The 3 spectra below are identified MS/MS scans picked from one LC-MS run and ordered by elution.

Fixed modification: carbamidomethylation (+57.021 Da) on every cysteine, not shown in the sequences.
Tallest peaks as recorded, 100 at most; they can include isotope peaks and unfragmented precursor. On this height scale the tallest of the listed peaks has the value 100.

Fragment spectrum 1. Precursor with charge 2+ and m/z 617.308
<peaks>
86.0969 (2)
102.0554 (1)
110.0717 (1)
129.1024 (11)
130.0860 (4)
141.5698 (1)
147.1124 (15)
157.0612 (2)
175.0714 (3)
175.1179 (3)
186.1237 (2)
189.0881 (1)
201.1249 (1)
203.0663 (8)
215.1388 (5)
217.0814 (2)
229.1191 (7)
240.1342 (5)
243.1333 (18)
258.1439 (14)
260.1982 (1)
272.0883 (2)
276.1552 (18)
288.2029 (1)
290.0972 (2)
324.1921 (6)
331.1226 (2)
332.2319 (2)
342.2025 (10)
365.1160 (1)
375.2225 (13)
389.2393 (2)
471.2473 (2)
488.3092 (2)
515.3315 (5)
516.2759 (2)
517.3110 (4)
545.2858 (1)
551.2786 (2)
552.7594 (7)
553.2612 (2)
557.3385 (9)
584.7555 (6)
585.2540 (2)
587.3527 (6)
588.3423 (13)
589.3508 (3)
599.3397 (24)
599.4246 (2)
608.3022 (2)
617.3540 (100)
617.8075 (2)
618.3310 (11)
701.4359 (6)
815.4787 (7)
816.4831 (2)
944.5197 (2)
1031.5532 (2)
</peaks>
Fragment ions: 147.1124 [y1 +K], 332.2319 [y3 +GK], 517.3110 [y5 +NA], 588.3423 [y6 +A], 701.4359 [y7 +L], 815.4787 [y8 +N], 944.5197 [y9 +E], 1031.5532 [y10 +S], 516.2759 [y10 2+], 203.0663 [b2 +SD], 290.0972 [b3 +S], 129.1024 [y1-H2O], 130.0860 [y1-NH3], 272.0883 [b3-H2O], 175.0714 [a2], 608.3022 [p-H2O 2+], 86.0969 [immonium L/I], 102.0554 [immonium E], 589.3508 [y6 M+1], 816.4831 [y8 M+1]
Hits:
- SDSENLANAGKK, 99%
Theoretical neutral mass: 1232.5997 Da
Explained intensity: 23%
Residues the ladder does not order: S1-D2, N8-A9, G10-K11

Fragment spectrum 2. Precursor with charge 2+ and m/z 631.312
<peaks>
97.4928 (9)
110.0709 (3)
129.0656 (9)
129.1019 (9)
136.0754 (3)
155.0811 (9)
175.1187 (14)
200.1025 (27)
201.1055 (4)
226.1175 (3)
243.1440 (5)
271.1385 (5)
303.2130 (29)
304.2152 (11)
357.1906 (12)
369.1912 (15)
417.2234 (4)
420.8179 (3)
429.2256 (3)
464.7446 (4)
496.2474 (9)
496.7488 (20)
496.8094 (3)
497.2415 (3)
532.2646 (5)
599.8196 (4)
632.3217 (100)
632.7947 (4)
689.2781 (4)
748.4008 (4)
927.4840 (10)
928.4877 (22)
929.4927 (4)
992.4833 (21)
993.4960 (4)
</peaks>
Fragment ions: 175.1187 [y1 +R], 303.2130 [y2 +K], 496.2474 [y8 2+], 129.0656 [b2 +AG], 200.1025 [b3 +A], 271.1385 [b4 +A], 927.4840 [y8-CH4SO], 243.1440 [a4], 689.2781 [int(PM(ox)ETVD)], 201.1055 [b3 M+1], 304.2152 [y2 M+1]
Hits:
- AGAAPM(ox)ETVDKR, 90%
Theoretical neutral mass: 1260.6132 Da
Explained intensity: 32%
Residues the ladder does not order: A1-G2, P5-D10

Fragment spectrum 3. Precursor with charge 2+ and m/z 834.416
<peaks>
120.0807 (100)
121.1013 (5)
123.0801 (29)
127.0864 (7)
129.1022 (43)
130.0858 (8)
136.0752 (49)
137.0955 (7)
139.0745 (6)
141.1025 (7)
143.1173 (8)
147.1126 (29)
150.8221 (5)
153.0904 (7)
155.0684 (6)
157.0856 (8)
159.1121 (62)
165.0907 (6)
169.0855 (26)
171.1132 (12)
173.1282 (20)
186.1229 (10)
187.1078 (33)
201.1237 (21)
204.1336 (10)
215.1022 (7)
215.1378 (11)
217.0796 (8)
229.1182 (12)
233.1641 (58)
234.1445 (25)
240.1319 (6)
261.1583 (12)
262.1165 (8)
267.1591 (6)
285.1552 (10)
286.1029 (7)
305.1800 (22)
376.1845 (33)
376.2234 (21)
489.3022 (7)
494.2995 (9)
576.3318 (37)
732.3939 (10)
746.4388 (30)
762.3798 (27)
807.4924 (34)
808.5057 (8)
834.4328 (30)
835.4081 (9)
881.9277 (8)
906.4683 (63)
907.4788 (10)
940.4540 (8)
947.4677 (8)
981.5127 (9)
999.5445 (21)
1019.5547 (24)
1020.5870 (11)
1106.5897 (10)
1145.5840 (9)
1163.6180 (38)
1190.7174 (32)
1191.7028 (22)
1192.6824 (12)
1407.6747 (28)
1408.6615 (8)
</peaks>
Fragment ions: 147.1126 [y1 +K], 234.1445 [y2 +S], 305.1800 [y3 +A], 376.2234 [y4 +A], 489.3022 [y5 +I], 576.3318 [y6 +S], 746.4388 [y8 +GL], 906.4683 [y9 +C], 1019.5547 [y10 +L], 1106.5897 [y11 +S], 1163.6180 [y12 +G], 1407.6747 [y14 +DE], 261.1583 [b2 +FL], 376.1845 [b3 +D], 762.3798 [b7], 129.1022 [y1-H2O], 130.0858 [y1-NH3], 1145.5840 [y12-H2O], 233.1641 [a2], 143.1173 [int(GL-CO)], 171.1132 [int(GL)], 173.1282 [int(SL-CO)], 201.1237 [int(SL)], 229.1182 [int(LD)], 120.0807 [immonium F], 907.4788 [y9 M+1]
Hits:
- FLDEGSLCGLSIAASK, 99%
Theoretical neutral mass: 1666.8236 Da
Explained intensity: 55%
Residues the ladder does not order: F1-L2, G9-L10

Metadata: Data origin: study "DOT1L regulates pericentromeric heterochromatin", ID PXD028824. Origin (species): Mus musculus. The study asks how the histone methyltransferase DOT1L promotes transcription of pericentromeric major satellite repeats in mouse embryonic stem cells and embryos. A co-immunoprecipitation of HA-tagged DOT1L from embryonic stem cells was analysed by mass spectrometry to identify interacting proteins such as the chromatin remodeler SMARCA5. Sample details: material: embryonic stem cells. Digestion was done with trypsin. Recorded on Q Exactive Plus.